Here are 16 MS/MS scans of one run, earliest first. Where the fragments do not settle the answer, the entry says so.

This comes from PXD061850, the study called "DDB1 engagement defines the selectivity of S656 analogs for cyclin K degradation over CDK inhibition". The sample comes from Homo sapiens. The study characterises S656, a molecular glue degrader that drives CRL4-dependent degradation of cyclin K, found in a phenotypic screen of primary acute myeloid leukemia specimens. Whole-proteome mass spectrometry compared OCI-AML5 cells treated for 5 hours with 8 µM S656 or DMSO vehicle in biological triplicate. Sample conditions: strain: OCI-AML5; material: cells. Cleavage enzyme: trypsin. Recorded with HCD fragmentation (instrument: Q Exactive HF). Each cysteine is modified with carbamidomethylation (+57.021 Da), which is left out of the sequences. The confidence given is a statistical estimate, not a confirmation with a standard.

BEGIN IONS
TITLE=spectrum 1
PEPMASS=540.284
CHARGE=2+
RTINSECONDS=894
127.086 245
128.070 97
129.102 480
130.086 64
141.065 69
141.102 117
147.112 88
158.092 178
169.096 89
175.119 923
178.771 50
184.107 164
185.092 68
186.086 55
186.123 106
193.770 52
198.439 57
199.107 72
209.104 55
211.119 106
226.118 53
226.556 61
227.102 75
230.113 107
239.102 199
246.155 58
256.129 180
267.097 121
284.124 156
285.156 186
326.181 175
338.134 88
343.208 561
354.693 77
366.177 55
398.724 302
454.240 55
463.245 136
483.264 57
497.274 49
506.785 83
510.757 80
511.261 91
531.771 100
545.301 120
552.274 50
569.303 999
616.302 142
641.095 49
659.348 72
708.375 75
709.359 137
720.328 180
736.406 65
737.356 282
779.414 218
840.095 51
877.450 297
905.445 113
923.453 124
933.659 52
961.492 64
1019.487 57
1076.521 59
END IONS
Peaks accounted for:
  175.119 y1
  246.155 y2
  343.208 y3
  569.303 y5
  285.156 y5^2
  398.724 y7^2
  463.245 y8^2
  284.124 b2
  511.261 b4
  737.356 b6
  905.445 b8
  158.092 y1-17
  326.181 y3-17
  454.240 y4-18
  552.274 y5-17
  708.375 y6-17
  354.693 y6-17^2
  779.414 y7-17
  267.097 b2-17
  338.134 b3-17
  720.328 b6-17
  127.086 a1
  256.129 a2
  483.264 a4
  709.359 a6
  877.450 a8
  531.771 p-17^2
  141.102 internal-PA-28
  169.096 internal-PA
  199.107 internal-PE-28
  227.102 internal-PE
ID: [Delta:H(2)C(2)]-QEARPEPAR
Assignment confidence: 90%
Not ruled out: none found
Explained intensity: 68%
Protein's organism: Homo sapiens
Neutral mass: 1078.553 Da

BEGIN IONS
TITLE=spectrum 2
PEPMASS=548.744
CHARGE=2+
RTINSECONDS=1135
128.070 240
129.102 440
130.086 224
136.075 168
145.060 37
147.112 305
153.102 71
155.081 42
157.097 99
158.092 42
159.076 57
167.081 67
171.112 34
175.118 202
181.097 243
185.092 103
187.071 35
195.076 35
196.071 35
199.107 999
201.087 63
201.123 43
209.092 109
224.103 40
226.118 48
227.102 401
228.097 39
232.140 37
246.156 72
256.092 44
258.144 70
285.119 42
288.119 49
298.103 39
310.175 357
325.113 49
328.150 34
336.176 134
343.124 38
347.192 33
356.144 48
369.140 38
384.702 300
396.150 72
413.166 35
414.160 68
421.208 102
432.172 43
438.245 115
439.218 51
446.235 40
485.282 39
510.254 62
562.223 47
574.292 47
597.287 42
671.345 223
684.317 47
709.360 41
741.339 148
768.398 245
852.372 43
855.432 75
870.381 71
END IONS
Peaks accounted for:
  147.112 y1
  310.175 y2
  439.218 y3
  510.254 y4
  597.287 y5
  684.317 y6
  741.339 y7
  870.381 y8
  227.102 b2
  356.144 b3
  413.166 b4
  129.102 y1-18
  130.086 y1-17
  421.208 y3-18
  852.372 y8-18
  209.092 b2-18
  128.070 a1
  199.107 a2
  328.150 a3
  145.060 internal-GS
  159.076 internal-SA
  187.071 internal-EG
  201.087 internal-AE
  288.119 internal-SAE
  136.075 immonium Y
ID: [Delta:H(2)C(2)]-EAEGSSAEYK
Assignment confidence: 90%
Not ruled out: none found
Explained intensity: 57%
Protein's organism: Homo sapiens
Neutral mass: 1095.473 Da

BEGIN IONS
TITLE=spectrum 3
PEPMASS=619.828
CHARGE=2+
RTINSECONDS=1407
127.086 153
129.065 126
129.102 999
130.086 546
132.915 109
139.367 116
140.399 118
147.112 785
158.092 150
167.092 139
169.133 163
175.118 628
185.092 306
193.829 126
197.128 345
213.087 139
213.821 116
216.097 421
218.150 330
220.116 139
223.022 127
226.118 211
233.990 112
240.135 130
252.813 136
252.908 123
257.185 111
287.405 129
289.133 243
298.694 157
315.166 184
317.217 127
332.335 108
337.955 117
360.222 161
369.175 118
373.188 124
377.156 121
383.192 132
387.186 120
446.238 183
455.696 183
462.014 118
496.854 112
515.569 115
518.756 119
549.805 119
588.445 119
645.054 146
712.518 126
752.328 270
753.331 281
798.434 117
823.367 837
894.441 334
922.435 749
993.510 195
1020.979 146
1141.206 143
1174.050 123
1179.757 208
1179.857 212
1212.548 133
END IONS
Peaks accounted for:
  147.112 y1
  218.150 y2
  317.217 y3
  213.087 b2
  752.328 b7
  823.367 b8
  922.435 b9
  129.102 y1-18
  130.086 y1-17
  185.092 a2
  894.441 a9
  383.192 internal-PDAV
ID: [Delta:H(2)C(2)]-DANGRPDAVVAK
Assignment confidence: 85%
Not ruled out: none found
Explained intensity: 40%
Protein's organism: Homo sapiens
Neutral mass: 1237.641 Da

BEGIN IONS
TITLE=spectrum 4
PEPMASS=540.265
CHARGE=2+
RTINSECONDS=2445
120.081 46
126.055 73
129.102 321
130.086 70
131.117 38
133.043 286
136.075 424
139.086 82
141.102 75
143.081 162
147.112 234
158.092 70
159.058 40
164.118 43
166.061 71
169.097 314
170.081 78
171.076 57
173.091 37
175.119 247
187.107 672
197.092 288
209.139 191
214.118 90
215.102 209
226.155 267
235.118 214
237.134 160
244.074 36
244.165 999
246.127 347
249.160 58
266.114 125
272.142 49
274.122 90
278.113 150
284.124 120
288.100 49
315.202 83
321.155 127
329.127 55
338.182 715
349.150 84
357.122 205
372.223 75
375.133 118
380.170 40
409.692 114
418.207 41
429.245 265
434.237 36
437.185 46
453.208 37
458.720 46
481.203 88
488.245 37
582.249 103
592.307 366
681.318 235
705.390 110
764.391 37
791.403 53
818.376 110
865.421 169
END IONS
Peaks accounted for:
  147.112 y1
  244.165 y2
  315.202 y3
  372.223 y4
  429.245 y5
  592.307 y6
  705.390 y7
  865.421 y8
  215.102 b2
  375.133 b3
  129.102 y1-18
  130.086 y1-17
  226.155 y2-18
  197.092 b2-18
  357.122 b3-18
  187.107 a2
  141.102 internal-AP-28
  169.097 internal-AP
  246.127 internal-CI-28
  274.122 internal-CI
  278.113 internal-YGG
  349.150 internal-YGGA
  437.185 internal-CIY
  133.043 immonium C(cam)
  136.075 immonium Y
ID: [Delta:H(2)C(2)]-STCIYGGAPK
Assignment confidence: 85%
Not ruled out: none found
Explained intensity: 61%
Neutral mass: 1078.515 Da

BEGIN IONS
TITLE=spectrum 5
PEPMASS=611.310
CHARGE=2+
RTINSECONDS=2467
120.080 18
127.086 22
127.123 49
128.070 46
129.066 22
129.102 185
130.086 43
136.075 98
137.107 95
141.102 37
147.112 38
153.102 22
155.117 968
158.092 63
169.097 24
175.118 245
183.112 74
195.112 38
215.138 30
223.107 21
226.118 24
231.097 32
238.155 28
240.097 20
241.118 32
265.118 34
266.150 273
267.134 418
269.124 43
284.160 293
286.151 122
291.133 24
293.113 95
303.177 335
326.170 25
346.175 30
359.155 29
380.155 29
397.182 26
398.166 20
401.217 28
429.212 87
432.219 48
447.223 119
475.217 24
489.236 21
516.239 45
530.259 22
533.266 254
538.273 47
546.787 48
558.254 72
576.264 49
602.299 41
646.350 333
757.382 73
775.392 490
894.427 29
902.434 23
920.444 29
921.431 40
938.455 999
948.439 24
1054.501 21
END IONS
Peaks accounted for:
  175.118 y1
  303.177 y2
  432.219 y3
  533.266 y4
  267.134 y4^2
  646.350 y5
  775.392 y6
  938.455 y7
  284.160 b2
  447.223 b3
  576.264 b4
  158.092 y1-17
  286.151 y2-17
  516.239 y4-17
  757.382 y6-18
  920.444 y7-18
  921.431 y7-17
  266.150 b2-18
  429.212 b3-18
  558.254 b4-18
  128.070 a1
  602.299 p-18^2
  215.138 internal-IT
  231.097 internal-TE
  265.118 internal-YE-28
  293.113 internal-YE
  359.155 internal-TEQ
  136.075 immonium Y
ID: [Delta:H(2)C(2)]-EKYEITEQR
Assignment confidence: 45%
Not ruled out: none found
Neutral mass: 1220.605 Da

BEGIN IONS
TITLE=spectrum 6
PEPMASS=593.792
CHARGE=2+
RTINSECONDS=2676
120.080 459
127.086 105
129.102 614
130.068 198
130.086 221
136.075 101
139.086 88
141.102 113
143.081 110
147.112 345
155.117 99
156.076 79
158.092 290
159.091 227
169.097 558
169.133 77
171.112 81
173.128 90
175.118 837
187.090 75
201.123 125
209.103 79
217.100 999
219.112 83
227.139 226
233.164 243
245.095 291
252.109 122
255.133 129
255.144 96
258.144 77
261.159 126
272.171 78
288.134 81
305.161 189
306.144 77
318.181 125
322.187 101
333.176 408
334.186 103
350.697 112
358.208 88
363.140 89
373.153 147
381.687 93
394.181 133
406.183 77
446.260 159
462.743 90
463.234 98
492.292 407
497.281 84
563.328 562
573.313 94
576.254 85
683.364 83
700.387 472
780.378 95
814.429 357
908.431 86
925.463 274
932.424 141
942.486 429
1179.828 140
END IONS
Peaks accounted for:
  175.118 y1
  322.187 y2
  492.292 y4
  563.328 y5
  700.387 y6
  350.697 y6^2
  814.429 y7
  942.486 y8
  245.095 b2
  373.153 b3
  158.092 y1-17
  305.161 y2-17
  683.364 y6-17
  925.463 y8-17
  463.234 y8-17^2
  217.100 a2
  143.081 internal-AA
  171.112 internal-AV
  209.103 internal-HA
  252.109 internal-NH
  318.181 internal-AVF
  394.181 internal-NHAA
  120.080 immonium F
ID: [Delta:H(2)C(2)]-SMQNHAAVFR
Assignment confidence: 85%
Not ruled out: none found
Explained intensity: 52%
Protein's organism: Homo sapiens
Neutral mass: 1185.569 Da

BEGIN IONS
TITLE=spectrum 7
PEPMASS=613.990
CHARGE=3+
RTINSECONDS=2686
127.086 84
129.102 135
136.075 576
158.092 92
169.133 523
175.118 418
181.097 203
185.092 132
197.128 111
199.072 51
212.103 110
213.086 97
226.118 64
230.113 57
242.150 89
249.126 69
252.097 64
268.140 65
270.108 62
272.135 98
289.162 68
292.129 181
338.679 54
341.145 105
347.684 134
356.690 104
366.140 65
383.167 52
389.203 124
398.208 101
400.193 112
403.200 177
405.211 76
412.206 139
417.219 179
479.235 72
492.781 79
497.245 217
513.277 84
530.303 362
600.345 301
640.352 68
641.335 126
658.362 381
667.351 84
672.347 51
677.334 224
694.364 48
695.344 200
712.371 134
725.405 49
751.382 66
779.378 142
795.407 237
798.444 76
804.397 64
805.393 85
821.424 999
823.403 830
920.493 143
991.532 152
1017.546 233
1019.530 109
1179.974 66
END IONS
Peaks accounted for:
  175.118 y1
  289.162 y2
  417.219 y3
  530.303 y4
  658.362 y5
  821.424 y6
  920.493 y7
  1017.546 y8
  213.086 b2
  341.145 b3
  497.245 b4
  249.126 b4^2
  695.344 b6
  823.403 b7
  412.206 b7^2
  1019.530 b9
  712.371 b12^2
  158.092 y1-17
  272.135 y2-17
  400.193 y3-17
  513.277 y4-17
  641.335 y5-17
  804.397 y6-17
  479.235 b4-18
  677.334 b6-18
  805.393 b7-18
  403.200 b7-18^2
  185.092 a2
  667.351 a6
  795.407 a7
  991.532 a9
  169.133 internal-PV-28
  197.128 internal-PV
  212.103 internal-TQ-18
  226.118 internal-QP
  230.113 internal-TQ
  242.150 internal-QI
  292.129 internal-YQ
  405.211 internal-YQI
  136.075 immonium Y
ID: [Delta:H(2)C(2)]-EGQRPTQPVYQIQNR
Assignment confidence: 85%
Not ruled out: none found
Explained intensity: 79%
Protein's organism: Homo sapiens
Neutral mass: 1838.948 Da

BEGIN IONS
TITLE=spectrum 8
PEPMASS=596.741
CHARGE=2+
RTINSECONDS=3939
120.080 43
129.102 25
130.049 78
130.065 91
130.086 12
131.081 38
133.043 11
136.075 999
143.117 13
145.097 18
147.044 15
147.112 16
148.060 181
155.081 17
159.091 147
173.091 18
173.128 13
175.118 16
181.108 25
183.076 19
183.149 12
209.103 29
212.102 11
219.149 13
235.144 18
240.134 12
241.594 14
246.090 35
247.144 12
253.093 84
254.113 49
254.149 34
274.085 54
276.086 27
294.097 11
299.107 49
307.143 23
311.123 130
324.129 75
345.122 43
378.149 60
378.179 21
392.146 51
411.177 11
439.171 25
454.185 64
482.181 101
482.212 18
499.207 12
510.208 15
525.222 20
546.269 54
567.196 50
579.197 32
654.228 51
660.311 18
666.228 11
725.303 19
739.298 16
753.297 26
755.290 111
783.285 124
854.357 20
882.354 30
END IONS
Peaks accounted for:
  148.060 y1
  311.123 y2
  274.085 b2
  345.122 b3
  482.181 b4
  241.594 b4^2
  299.107 b5^2
  783.285 b6
  392.146 b6^2
  882.354 b7
  130.049 y1-18
  579.197 b5-18
  246.090 a2
  454.185 a4
  755.290 a6
  854.357 a7
  181.108 internal-AH-28
  209.103 internal-AH
  253.093 internal-HD
  324.129 internal-AHD
  439.171 internal-HDW
  510.208 internal-AHDW
  133.043 immonium C(cam)
  136.075 immonium Y
  159.091 immonium W
ID: [Delta:H(2)C(2)]-SCAHDWVYE
Assignment confidence: 90%
Not ruled out: none found
Explained intensity: 72%
Neutral mass: 1191.467 Da

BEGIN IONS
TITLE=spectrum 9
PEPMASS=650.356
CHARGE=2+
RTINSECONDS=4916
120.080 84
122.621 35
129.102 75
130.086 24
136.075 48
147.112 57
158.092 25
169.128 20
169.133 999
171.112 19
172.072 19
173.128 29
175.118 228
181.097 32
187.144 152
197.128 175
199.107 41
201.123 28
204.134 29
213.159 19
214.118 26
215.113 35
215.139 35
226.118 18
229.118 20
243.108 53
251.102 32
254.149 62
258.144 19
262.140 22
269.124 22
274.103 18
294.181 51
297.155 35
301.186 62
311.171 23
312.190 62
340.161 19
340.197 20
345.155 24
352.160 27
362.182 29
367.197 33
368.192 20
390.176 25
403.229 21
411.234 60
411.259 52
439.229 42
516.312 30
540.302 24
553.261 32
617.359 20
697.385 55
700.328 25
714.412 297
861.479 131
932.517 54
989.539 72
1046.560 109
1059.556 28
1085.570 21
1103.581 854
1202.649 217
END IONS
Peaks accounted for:
  175.118 y1
  403.229 y3
  516.312 y4
  617.359 y5
  714.412 y6
  861.479 y7
  932.517 y8
  989.539 y9
  1046.560 y10
  1103.581 y11
  1202.649 y12
  197.128 b2
  254.149 b3
  311.171 b4
  368.192 b5
  439.229 b6
  158.092 y1-17
  697.385 y6-17
  1085.570 y11-18
  169.133 a2
  340.197 a5
  411.234 a6
  171.112 internal-PT-28
  172.072 internal-GGG
  181.097 internal-PT-18
  187.144 internal-TI-28
  199.107 internal-PT
  201.123 internal-VE-28
  213.159 internal-IV
  214.118 internal-VGG
  215.139 internal-TI
  229.118 internal-VE
  243.108 internal-GGGA
  294.181 internal-PTI-18
  312.190 internal-PTI
  411.259 internal-PTIV
  540.302 internal-PTIVE
  120.080 immonium F
ID: PVGGGAFPTIVER
Assignment confidence: 99%
Not ruled out: none found
Molecular formula: C59H94N16O17
Explained intensity: 84%
Protein's organism: Homo sapiens
Neutral mass: 1298.697 Da

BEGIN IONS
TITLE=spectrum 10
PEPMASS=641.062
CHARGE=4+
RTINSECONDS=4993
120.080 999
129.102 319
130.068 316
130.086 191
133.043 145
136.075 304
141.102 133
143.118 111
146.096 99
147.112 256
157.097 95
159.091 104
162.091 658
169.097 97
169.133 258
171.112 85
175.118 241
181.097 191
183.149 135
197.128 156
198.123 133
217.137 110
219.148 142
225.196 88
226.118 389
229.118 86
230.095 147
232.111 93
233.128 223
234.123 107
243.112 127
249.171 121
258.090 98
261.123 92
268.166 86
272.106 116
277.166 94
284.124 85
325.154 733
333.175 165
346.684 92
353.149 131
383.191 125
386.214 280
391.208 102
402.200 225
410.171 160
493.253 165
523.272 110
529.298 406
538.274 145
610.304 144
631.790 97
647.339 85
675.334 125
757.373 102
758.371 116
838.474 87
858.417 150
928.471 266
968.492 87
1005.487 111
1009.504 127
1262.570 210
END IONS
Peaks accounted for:
  175.118 y1
  386.214 y3
  523.272 y4
  610.304 y5
  757.373 y6
  858.417 y7
  1005.487 y8
  1262.570 y10
  631.790 y10^2
  277.166 b2
  391.208 b3
  538.274 b4
  675.334 b5
  402.200 b6^2
  493.253 b8-18^2
  249.171 a2
  647.339 a5
  120.080 immonium F
  133.043 immonium C(cam)
ID: [Delta:H(2)C(2)]-LHNFHQLSAPQPCFTFSHPNR
Assignment confidence: 90%
Not ruled out: none found
Explained intensity: 31%
Protein's organism: Homo sapiens
Neutral mass: 2560.219 Da

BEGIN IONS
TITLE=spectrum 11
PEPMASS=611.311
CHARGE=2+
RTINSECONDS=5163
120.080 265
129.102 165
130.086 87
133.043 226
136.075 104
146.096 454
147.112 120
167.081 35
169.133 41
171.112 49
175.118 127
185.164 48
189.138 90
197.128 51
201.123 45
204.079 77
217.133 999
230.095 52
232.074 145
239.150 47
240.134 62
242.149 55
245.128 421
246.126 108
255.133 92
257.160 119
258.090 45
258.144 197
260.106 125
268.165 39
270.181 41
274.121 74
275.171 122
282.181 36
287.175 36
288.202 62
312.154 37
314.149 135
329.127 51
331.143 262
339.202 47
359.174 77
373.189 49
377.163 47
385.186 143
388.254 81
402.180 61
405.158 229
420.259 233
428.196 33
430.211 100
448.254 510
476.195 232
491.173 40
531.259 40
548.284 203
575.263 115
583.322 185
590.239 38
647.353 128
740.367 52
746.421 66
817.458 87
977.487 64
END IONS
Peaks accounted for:
  147.112 y1
  275.171 y2
  388.254 y3
  548.284 y4
  647.353 y5
  746.421 y6
  817.458 y7
  977.487 y8
  245.128 b2
  405.158 b3
  476.195 b4
  575.263 b5
  129.102 y1-18
  130.086 y1-17
  257.160 y2-18
  258.144 y2-17
  531.259 y4-17
  146.096 a1
  217.133 a2
  377.163 a3
  171.112 internal-AV
  204.079 internal-AC-28
  232.074 internal-AC
  242.149 internal-IQ
  246.126 internal-CI-28
  260.106 internal-VC
  270.181 internal-AVV
  274.121 internal-CI
  331.143 internal-CAV
  359.174 internal-VVC
  373.189 internal-VCI
  402.180 internal-CIQ
  430.211 internal-CAVV
  120.080 immonium F
  133.043 immonium C(cam)
ID: [Delta:H(2)C(2)]-FACAVVCIQK
Assignment confidence: 90%
Not ruled out: none found
Explained intensity: 69%
Protein's organism: Homo sapiens
Neutral mass: 1220.607 Da

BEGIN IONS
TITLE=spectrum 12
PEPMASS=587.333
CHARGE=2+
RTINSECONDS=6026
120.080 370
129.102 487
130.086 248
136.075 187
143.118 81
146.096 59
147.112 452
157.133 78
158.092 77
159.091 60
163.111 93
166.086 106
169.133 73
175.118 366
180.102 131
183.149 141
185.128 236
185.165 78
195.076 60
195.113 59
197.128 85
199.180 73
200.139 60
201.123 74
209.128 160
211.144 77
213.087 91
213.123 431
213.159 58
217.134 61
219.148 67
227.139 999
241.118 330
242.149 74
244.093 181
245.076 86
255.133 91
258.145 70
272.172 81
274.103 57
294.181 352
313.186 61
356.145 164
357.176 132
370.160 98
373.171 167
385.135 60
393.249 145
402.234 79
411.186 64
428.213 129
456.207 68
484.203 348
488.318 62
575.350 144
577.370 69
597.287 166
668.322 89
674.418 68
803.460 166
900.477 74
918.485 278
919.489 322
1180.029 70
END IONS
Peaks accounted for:
  147.112 y1
  294.181 y2
  393.249 y3
  577.370 y5
  241.118 b2
  356.145 b3
  484.203 b4
  597.287 b5
  668.322 b6
  129.102 y1-18
  130.086 y1-17
  213.123 a2
  456.207 a4
  313.186 internal-QIA
  357.176 internal-DQI
  428.213 internal-DQIA
  120.080 immonium F
ID: [Delta:H(2)C(2)]-VDDQIAIVFK
Assignment confidence: 90%
Not ruled out: none found
Explained intensity: 40%
Protein's organism: Homo sapiens
Neutral mass: 1172.651 Da

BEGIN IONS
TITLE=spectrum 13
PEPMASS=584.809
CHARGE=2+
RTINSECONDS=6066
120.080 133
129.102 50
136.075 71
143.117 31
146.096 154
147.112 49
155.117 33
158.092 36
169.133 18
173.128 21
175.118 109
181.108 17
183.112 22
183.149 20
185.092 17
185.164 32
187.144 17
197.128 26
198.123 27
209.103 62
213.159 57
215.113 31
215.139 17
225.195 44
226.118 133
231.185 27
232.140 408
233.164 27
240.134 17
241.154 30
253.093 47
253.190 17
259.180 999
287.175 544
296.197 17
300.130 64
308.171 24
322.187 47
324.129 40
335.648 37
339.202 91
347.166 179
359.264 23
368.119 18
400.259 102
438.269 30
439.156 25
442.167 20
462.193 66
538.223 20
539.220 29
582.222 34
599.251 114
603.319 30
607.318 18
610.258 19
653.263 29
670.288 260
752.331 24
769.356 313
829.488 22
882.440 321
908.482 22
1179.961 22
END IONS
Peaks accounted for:
  175.118 y1
  232.140 y2
  347.166 y3
  462.193 y4
  599.251 y5
  300.130 y5^2
  670.288 y6
  335.648 y6^2
  769.356 y7
  882.440 y8
  287.175 b2
  400.259 b3
  158.092 y1-17
  215.113 y2-17
  582.222 y5-17
  653.263 y6-17
  752.331 y7-17
  146.096 a1
  259.180 a2
  181.108 internal-AH-28
  185.164 internal-IV-28
  209.103 internal-AH
  213.159 internal-IV
  253.093 internal-HD
  308.171 internal-VAH
  324.129 internal-AHD
  368.119 internal-HDD
  439.156 internal-AHDD
  120.080 immonium F
ID: [Delta:H(2)C(2)]-FLIVAHDDGR
Assignment confidence: 85%
Not ruled out: none found
Explained intensity: 79%
Protein's organism: Homo sapiens
Neutral mass: 1167.603 Da

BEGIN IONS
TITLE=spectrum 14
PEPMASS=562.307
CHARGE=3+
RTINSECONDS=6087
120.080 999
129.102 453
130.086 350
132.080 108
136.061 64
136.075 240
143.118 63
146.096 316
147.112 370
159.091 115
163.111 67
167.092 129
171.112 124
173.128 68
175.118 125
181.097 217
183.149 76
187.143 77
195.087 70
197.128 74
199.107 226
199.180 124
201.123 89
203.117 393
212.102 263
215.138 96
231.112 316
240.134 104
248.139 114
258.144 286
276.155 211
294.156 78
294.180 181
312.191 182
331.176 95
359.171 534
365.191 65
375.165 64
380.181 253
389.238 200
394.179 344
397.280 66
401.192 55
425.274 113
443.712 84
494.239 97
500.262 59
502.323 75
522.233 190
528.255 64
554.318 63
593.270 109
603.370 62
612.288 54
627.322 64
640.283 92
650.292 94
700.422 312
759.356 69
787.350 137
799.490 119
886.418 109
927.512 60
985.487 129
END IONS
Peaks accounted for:
  147.112 y1
  276.155 y2
  389.238 y3
  502.323 y4
  603.370 y5
  700.422 y6
  799.490 y7
  231.112 b2
  359.171 b3
  522.233 b4
  593.270 b5
  650.292 b6
  787.350 b7
  394.179 b7^2
  886.418 b8
  443.712 b8^2
  985.487 b9
  129.102 y1-18
  130.086 y1-17
  258.144 y2-18
  146.096 a1
  203.117 a2
  331.176 a3
  494.239 a4
  759.356 a7
  167.092 internal-GH-28
  171.112 internal-PT-28
  181.097 internal-PT-18
  187.143 internal-TI-28
  195.087 internal-GH
  197.128 internal-VP
  199.107 internal-PT
  215.138 internal-TI
  294.156 internal-GHV
  294.180 internal-PTI-18
  312.191 internal-PTI
  365.191 internal-AGHV
  425.274 internal-PTIL
  554.318 internal-PTILE
  120.080 immonium F
  136.075 immonium Y
ID: [Delta:H(2)C(2)]-FGQYAGHVVPTILEK
Assignment confidence: 90%
Not ruled out: none found
Explained intensity: 79%
Protein's organism: Homo sapiens
Neutral mass: 1683.899 Da

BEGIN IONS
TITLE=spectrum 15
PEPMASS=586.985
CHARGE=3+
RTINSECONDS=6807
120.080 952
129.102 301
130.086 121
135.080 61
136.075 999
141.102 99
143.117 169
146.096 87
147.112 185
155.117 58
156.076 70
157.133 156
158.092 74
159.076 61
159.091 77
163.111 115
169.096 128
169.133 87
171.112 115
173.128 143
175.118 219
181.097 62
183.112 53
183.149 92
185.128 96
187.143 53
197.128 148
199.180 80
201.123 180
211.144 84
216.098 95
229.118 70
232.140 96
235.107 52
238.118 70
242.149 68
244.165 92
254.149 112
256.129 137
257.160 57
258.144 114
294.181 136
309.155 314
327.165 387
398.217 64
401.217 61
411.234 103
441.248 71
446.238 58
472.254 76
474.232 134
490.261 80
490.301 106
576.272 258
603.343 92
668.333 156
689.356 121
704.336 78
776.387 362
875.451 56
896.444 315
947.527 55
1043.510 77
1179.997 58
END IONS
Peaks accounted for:
  147.112 y1
  490.261 y4
  603.343 y5
  411.234 b3
  668.333 b5
  896.444 b7
  1043.510 b8
  129.102 y1-18
  130.086 y1-17
  257.160 y2-18
  258.144 y2-17
  472.254 y4-18
  120.080 immonium F
ID: [Delta:H(2)C(2)]-RLDQELDFILSQQK
Assignment confidence: 75%
Not ruled out: none found
Neutral mass: 1757.933 Da

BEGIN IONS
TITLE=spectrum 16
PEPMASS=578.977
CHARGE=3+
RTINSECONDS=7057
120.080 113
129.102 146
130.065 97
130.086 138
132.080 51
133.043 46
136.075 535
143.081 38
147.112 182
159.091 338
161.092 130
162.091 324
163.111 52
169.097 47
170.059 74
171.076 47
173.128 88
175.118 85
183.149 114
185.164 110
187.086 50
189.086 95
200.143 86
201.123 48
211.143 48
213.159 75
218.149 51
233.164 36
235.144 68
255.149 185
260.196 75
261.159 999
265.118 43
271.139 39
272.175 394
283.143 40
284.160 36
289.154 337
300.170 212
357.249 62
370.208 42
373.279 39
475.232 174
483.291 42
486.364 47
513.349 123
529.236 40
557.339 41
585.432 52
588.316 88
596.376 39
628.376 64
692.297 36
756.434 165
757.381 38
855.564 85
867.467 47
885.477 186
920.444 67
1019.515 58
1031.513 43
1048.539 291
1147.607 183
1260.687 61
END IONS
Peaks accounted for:
  147.112 y1
  260.196 y2
  357.249 y3
  513.349 y4
  628.376 y5
  756.434 y6
  885.477 y7
  1048.539 y8
  1147.607 y9
  1260.687 y10
  289.154 b2
  475.232 b3
  588.316 b4
  129.102 y1-18
  130.086 y1-17
  370.208 y6-17^2
  867.467 y7-18
  1031.513 y8-17
  162.091 a1
  261.159 a2
  183.149 internal-PL-28
  185.164 internal-LV-28
  211.143 internal-PL
  213.159 internal-LV
  272.175 internal-WL-28
  300.170 internal-WL
  529.236 internal-EQDR
  136.075 immonium Y
  159.091 immonium W
ID: [Delta:H(2)C(2)]-YVWLVYEQDRPLK
Assignment confidence: 90%
Not ruled out: none found
Explained intensity: 72%
Protein's organism: Homo sapiens
Neutral mass: 1733.909 Da